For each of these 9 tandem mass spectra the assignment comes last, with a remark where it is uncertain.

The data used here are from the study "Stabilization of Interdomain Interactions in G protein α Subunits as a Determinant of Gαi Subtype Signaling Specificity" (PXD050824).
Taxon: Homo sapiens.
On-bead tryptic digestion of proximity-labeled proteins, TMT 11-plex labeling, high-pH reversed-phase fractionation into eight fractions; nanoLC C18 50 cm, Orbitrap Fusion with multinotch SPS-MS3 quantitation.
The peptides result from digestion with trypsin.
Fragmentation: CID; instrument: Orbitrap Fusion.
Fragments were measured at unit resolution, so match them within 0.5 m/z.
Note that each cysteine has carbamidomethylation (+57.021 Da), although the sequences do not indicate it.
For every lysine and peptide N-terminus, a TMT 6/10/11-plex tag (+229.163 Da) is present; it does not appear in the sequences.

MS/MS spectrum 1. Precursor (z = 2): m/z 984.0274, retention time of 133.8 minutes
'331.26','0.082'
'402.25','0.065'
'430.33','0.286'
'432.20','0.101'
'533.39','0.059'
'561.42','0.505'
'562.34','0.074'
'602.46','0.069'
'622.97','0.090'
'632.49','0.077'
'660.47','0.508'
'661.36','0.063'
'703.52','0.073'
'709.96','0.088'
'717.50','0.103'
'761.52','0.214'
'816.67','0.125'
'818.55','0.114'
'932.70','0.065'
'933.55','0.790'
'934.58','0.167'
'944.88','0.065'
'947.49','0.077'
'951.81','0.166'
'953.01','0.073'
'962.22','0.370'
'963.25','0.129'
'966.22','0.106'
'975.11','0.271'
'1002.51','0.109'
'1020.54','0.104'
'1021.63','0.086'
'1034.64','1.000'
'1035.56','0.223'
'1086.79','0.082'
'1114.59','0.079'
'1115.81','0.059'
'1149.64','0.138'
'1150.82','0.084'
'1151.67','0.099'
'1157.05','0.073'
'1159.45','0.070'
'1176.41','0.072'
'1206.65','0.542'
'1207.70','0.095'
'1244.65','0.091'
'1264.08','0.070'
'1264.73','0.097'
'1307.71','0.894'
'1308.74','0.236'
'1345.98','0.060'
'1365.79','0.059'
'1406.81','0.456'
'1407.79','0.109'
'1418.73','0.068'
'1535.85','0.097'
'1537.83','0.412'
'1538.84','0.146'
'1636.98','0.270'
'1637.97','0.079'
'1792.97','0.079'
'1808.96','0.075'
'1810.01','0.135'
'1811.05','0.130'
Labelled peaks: 432.20 (y4+), 602.46 (y6+), 703.52 (y7+), 816.67 (y8+), 947.49 (y9+), 1034.64 (y10+), 1149.64 (y11+), 1206.65 (y12+), 1307.71 (y13+), 1406.81 (y14+), 1537.83 (y15+), 1636.98 (y16+), 331.26 (b1+), 430.33 (b2+), 561.42 (b3+), 660.47 (b4+), 761.52 (b5+), 818.55 (b6+), 933.55 (b7+), 1020.54 (b8+), 1151.67 (b9+), 1264.73 (b10+), 1365.79 (b11+), 1535.85 (b13+), 1792.97 (b16+), 1002.51 (b8-H2O+), 1418.73 (b12-H2O+), 402.25 (a2+), 533.39 (a3+), 632.49 (a4+), 975.11 (precursor-H2O++), 562.34 (b3+ isotope), 661.36 (b4+ isotope), 934.58 (b7+ isotope), 1021.63 (b8+ isotope), 1035.56 (y10+ isotope), 1150.82 (y11+ isotope), 1207.70 (y12+ isotope), 1308.74 (y13+ isotope), 1407.79 (y14+ isotope), 1538.84 (y15+ isotope), 1637.97 (y16+ isotope)
Best candidate: TVMVTGDSMLTAVSVAR
Estimated confidence: near certain

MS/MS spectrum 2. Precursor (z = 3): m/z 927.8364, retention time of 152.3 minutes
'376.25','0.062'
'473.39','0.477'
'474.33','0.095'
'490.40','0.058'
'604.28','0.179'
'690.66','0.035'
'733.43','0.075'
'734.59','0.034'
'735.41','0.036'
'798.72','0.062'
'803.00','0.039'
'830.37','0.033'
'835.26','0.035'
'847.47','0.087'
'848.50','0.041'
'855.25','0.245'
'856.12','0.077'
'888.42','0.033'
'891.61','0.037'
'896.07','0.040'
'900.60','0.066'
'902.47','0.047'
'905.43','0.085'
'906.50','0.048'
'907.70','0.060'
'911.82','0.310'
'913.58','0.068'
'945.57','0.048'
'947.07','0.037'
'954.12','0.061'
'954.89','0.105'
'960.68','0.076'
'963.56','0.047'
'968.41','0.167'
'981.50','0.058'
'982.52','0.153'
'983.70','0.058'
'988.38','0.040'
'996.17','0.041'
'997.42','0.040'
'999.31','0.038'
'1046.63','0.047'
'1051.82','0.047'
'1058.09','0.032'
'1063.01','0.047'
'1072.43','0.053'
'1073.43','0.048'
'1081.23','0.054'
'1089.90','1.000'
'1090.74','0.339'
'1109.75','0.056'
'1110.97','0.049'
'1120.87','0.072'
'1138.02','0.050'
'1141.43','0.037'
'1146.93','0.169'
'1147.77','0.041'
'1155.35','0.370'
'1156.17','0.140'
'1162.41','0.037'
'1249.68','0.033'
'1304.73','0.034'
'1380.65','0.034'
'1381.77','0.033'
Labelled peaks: 376.25 (y1+), 473.39 (y2+), 604.28 (y3+), 733.43 (y4+), 847.47 (y5+), 960.68 (y6+), 905.43 (b6+), 1249.68 (b9+), 1380.65 (b10+), 855.25 (b13++), 911.82 (b14++), 968.41 (b15++), 1089.90 (b17++), 1155.35 (b18++), 474.33 (y2+ isotope), 848.50 (y5+ isotope), 906.50 (b6+ isotope), 1381.77 (b10+ isotope)
Best candidate: NVLTTFSQEMSQLILNEMPK
Estimated confidence: near certain

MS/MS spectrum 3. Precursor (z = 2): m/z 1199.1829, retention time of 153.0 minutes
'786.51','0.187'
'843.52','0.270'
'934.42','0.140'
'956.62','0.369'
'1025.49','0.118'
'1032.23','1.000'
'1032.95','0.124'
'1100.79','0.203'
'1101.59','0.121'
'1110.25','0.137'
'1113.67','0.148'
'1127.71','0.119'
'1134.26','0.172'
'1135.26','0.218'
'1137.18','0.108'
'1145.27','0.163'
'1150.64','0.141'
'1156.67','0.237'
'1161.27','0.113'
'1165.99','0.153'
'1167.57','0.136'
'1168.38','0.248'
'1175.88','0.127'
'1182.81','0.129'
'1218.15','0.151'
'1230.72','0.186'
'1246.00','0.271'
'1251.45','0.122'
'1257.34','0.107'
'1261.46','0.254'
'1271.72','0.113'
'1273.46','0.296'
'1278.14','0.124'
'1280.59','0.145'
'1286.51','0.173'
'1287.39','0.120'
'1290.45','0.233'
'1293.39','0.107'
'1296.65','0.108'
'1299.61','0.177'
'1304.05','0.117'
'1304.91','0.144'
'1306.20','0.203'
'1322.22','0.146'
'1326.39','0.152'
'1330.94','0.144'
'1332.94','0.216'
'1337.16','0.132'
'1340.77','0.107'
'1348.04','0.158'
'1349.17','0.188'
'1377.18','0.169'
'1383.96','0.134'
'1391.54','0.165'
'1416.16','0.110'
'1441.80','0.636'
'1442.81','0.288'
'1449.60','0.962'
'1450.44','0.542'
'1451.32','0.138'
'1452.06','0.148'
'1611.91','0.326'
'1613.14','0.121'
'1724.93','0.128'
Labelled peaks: 1100.79 (y9+), 1441.80 (y12+), 1611.91 (y14+), 1724.93 (y15+), 786.51 (b6+), 843.52 (b7+), 956.62 (b8+), 1182.81 (b10+), 1101.59 (y9+ isotope), 1442.81 (y12+ isotope)
Best candidate: TAASLLGLPEDVLLEMVQIR
Estimated confidence: very likely

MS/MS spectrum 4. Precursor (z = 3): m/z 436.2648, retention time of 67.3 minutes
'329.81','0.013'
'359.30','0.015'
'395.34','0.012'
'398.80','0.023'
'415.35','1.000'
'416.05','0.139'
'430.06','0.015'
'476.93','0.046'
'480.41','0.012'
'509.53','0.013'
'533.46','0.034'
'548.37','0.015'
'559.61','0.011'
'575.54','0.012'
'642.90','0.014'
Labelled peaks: 415.35 (b6++)
Best candidate: MDLGAITK
Estimated confidence: very likely

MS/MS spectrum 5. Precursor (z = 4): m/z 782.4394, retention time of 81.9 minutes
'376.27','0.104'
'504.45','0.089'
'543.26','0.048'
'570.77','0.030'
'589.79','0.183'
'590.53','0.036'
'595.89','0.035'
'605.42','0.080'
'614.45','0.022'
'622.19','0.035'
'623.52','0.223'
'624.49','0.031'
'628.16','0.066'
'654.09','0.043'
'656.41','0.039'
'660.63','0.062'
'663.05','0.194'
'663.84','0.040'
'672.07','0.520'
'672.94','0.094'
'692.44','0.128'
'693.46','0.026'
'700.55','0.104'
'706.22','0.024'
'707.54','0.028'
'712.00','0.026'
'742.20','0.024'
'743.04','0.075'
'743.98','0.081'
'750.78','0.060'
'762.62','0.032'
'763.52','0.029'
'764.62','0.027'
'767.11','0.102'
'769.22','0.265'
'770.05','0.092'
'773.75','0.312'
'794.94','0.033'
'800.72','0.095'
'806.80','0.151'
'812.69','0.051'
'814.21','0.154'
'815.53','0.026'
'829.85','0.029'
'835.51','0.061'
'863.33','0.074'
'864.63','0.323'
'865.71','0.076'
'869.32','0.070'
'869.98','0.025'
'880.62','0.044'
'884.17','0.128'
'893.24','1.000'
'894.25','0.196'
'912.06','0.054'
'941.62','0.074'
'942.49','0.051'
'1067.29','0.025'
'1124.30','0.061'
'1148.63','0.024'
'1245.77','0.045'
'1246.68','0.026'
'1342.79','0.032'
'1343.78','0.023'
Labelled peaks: 376.27 (y1+), 504.45 (y2+), 605.42 (y3+), 692.44 (y4+), 880.62 (y6+), 1148.63 (y9+), 700.55 (y12++), 707.54 (b10++), 814.21 (b13++), 864.63 (b14++), 1067.29 (b19++), 1124.30 (b20++), 623.52 (b8++ or y10++), 663.05 (b9-H2O++ or y11-H2O++), 672.07 (b9++ or y11++), 884.17 (b15-H2O++ or y17-H2O++), 893.24 (y17++ or b15++), 693.46 (y4+ isotope)
Best candidate: VLGQSSSKPAAAATGPPPGNTSSTQK
Estimated confidence: near certain

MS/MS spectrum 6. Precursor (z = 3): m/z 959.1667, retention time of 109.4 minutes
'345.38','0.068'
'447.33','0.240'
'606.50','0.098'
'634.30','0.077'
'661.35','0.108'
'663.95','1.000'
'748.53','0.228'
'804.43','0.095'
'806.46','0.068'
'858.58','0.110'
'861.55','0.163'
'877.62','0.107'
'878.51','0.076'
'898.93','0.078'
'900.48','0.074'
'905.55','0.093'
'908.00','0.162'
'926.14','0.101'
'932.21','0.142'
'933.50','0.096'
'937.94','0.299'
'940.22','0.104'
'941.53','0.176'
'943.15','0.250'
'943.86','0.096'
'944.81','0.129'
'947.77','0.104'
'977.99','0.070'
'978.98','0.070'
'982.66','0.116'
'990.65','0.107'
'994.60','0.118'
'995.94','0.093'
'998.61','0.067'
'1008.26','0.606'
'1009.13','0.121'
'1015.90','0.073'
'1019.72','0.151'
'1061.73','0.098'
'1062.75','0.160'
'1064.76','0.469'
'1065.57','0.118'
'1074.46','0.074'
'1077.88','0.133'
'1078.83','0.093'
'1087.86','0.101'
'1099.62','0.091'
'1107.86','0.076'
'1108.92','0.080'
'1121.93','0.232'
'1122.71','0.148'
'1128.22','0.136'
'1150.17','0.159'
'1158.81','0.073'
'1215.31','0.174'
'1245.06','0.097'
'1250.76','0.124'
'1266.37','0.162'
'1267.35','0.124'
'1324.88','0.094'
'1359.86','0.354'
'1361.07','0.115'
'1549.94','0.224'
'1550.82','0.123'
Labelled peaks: 447.33 (y2+), 661.35 (y4+), 748.53 (y5+), 861.55 (y6+), 990.65 (y7+), 1061.73 (y8+), 1549.94 (y13+), 1121.93 (y20++), 1266.37 (y22++), 345.38 (b1+), 634.30 (b3+), 804.43 (b5+), 663.95 (b10++), 858.58 (b14++), 908.00 (b15++), 943.86 (b16++), 1008.26 (b17++), 1064.76 (b18++), 1107.86 (b19++), 1158.81 (b20++), 1215.31 (b21++), 1250.76 (b22++), 898.93 (b15-H2O++), 606.50 (b9++ or a3+), 1550.82 (y13+ isotope)
Best candidate: DCELGRPGPDSQSSVAEISTIAK
Estimated confidence: near certain

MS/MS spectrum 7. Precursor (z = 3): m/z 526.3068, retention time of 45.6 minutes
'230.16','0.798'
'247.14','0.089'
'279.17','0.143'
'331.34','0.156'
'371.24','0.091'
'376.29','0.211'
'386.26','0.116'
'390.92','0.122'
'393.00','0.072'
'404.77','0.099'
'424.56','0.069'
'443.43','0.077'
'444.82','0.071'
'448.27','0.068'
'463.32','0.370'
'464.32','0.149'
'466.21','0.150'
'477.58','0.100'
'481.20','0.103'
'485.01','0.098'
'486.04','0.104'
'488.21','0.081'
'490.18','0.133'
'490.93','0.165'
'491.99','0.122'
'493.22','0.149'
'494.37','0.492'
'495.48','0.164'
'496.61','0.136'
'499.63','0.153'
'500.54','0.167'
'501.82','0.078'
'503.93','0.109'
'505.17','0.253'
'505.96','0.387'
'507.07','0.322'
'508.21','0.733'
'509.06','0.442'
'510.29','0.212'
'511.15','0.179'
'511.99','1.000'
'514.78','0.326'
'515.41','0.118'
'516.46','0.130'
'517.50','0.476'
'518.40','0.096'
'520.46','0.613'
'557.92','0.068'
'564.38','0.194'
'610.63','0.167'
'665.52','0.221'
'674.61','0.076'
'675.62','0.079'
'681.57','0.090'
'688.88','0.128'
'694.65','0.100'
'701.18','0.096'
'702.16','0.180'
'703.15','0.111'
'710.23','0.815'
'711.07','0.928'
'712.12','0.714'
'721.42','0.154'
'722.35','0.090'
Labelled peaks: 376.29 (y1+), 463.32 (y2+), 564.38 (y3+), 665.52 (y4+), 499.63 (y8++), 386.26 (b1+), 557.92 (b9++), 520.46 (precursor-H2O+++), 464.32 (y2+ isotope)
Best candidate: RPPSGTSTTSK
Estimated confidence: near certain

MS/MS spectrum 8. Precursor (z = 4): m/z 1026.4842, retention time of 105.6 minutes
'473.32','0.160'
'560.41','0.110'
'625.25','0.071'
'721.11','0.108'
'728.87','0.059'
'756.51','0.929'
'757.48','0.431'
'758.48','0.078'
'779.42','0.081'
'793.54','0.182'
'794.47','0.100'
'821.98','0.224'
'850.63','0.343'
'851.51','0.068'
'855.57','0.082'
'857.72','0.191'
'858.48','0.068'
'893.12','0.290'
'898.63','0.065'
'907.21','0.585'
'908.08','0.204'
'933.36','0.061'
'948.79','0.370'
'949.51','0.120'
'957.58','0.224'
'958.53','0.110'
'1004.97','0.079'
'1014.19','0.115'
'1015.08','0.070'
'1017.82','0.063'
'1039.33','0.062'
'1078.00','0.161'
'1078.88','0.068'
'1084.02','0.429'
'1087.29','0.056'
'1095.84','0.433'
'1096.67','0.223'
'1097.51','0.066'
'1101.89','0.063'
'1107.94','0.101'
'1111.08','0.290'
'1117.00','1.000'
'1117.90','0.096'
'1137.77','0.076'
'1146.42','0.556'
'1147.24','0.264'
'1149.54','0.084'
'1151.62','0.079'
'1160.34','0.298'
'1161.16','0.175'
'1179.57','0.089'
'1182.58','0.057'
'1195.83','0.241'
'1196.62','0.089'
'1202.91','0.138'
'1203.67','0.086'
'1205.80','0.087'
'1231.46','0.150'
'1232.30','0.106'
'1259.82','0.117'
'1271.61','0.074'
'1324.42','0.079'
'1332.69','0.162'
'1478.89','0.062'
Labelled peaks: 473.32 (y2+), 560.41 (y3+), 756.51 (y5+), 855.57 (y6+), 721.11 (y12++), 821.98 (y14++), 857.72 (y15++), 893.12 (y16++), 1014.19 (y18++), 1146.42 (y20++), 1202.91 (y21++), 1259.82 (y22++), 1324.42 (y23++), 1179.57 (y31+++), 625.25 (b4+), 779.42 (b6+), 1149.54 (b9+), 728.87 (b11++), 793.54 (b12++), 850.63 (b13++), 907.21 (b14++), 1039.33 (b16++), 1195.83 (b19++), 1231.46 (b20++), 1004.97 (y18-H2O++), 1095.84 (y19++ or b17++), 1160.34 (b18++ or y30+++), 757.48 (y5+ isotope)
Best candidate: NHSGPGPCICFENLTYNQAASDSGSCGHVPVSPK
Estimated confidence: near certain

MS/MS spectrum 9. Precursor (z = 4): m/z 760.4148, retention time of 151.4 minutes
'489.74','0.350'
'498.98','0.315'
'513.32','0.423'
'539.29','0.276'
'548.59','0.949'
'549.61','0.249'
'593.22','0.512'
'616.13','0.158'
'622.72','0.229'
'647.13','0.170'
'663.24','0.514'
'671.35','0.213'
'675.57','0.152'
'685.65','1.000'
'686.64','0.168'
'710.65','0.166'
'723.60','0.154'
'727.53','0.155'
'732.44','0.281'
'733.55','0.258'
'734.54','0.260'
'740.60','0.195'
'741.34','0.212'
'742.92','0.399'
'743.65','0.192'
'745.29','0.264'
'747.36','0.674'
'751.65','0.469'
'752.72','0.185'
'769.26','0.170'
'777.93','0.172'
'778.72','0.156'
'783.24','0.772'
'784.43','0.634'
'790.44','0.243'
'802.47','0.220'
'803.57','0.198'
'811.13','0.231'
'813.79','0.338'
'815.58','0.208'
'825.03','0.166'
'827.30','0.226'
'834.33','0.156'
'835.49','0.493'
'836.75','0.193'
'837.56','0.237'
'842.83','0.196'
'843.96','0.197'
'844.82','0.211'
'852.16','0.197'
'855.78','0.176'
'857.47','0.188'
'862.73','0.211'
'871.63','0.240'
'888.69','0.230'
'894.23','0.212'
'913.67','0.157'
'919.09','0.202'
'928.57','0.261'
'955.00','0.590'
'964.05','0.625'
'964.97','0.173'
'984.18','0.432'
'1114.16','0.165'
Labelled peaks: 513.32 (y4+), 671.35 (y6+), 857.47 (y8+), 835.49 (y15++), 1114.16 (y21++), 913.67 (b6+), 802.47 (b13++), 984.18 (b16++)
Best candidate: QIEVLTTVANAFSSLYSQVSGTPLQR
Estimated confidence: toss-up